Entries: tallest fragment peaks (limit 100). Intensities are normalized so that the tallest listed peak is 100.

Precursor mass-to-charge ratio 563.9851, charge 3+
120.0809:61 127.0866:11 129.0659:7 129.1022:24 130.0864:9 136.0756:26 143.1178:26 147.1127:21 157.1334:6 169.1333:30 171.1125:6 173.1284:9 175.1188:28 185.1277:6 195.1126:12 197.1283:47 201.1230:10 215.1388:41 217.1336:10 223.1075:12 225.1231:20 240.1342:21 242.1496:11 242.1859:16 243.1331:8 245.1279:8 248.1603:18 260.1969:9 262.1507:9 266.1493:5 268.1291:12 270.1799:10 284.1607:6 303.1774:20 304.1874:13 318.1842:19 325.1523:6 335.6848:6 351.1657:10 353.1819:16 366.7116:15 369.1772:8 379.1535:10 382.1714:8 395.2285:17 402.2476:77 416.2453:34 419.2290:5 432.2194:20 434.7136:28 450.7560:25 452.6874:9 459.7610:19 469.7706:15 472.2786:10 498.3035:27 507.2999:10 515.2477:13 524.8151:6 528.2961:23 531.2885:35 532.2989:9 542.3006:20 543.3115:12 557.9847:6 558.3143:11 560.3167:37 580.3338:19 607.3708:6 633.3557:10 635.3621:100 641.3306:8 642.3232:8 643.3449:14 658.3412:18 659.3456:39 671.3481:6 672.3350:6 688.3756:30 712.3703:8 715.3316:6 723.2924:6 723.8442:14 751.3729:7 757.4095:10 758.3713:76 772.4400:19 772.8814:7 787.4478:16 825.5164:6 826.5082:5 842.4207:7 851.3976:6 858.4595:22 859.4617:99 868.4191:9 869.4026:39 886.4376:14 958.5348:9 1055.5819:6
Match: LRLDHPVSLQVEAGR (prob. 99%)
Modifications: none | Elemental formula: C73H124N24O22 | Calculated mass: 1688.9322 Da | Matched intensity: 34% | Bond coverage: 10 of 14
Annotation:
635.3621,b5+
859.4617,y8+
659.3456,y6+
531.2885,y5+
416.2453,b7++
175.1188,y1+
498.3035,b4+
450.7560,b8-H2O++
528.2961,y10++
303.1774,y3+
432.2194,y4+
580.3338,b10++
459.7610,b8++
318.1842,b5++
366.7116,b6++
127.0866,b2-NH3++
558.3143,p-NH3+++
507.2999,b9-H2O++
958.5348,y9+
641.3306,y6-H2O+
642.3232,y6-NH3+
284.1607,internal PVS
557.9847,p-H2O+++
1055.5819,y10+
607.3708,a5+
266.1493,y5++

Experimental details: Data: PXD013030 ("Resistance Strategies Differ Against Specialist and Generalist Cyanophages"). Sample details: organism: Synechococcus; treatment: uninfected. Protease: trypsin. Spectra were recorded on Q Exactive using HCD fragmentation.